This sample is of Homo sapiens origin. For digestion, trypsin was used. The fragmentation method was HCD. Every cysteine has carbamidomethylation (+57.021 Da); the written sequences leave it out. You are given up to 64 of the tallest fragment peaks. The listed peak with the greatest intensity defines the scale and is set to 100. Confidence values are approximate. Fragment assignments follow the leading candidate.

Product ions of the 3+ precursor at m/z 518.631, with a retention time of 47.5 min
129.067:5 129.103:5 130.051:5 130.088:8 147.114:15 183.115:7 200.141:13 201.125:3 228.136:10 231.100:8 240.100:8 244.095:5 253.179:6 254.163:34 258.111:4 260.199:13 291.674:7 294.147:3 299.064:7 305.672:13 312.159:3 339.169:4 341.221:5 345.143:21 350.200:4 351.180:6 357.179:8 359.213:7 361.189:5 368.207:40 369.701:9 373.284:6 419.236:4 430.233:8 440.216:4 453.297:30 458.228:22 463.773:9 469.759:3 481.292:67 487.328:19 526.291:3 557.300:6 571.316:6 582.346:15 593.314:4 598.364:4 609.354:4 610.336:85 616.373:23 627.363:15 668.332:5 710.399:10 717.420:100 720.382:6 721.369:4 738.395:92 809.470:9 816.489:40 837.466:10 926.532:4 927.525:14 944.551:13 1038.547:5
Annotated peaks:
* 129.103 = y1-H2O
* 130.088 = y1-NH3
* 147.114 = y1
* 183.115 = VT-H2O internal
* 200.141 = NL-CO internal
* 201.125 = VT internal
* 228.136 = NL internal
* 231.100 = TE internal
* 244.095 = EN internal
* 254.163 = b2
* 258.111 = Q[Deamidated]Q internal
* 260.199 = y2
* 305.672 = b5^2
* 341.221 = NLI internal
* 345.143 = TEN internal
* 350.200 = b3-H2O
* 351.180 = b3-NH3
* 357.179 = NLQ[Deamidated] internal
* 359.213 = y6^2
* 361.189 = b6-NH3^2
* 368.207 = b3
* 369.701 = b6^2
* 373.284 = y3
* 419.236 = b7^2
* 453.297 = a4
* 458.228 = Q[Deamidated]QVT internal
* 463.773 = y8-H2O^2
* 469.759 = b8^2
* 481.292 = b4
* 487.328 = y4
* 593.314 = b5-NH3
* 598.364 = y5-H2O
* 610.336 = b5
* 616.373 = y5
* 710.399 = a6
* 717.420 = y6
* 720.382 = b6-H2O
* 721.369 = b6-NH3
* 738.395 = b6
* 809.470 = a7
* 816.489 = y7
* 837.466 = b7
* 926.532 = y8-H2O
* 927.525 = y8-NH3
* 944.551 = y8
Proposed sequence: RPNLQ[Deamidated]QVTENLIK - very high
Modifications: deamidation on Q5
Elemental formula: C67H116N20O22
Calculated monoisotopic mass: 1552.8573 Da
Explained intensity: 87%
Bonds covered: 11 of 12
Precursor neutral mass: 1552.871 Da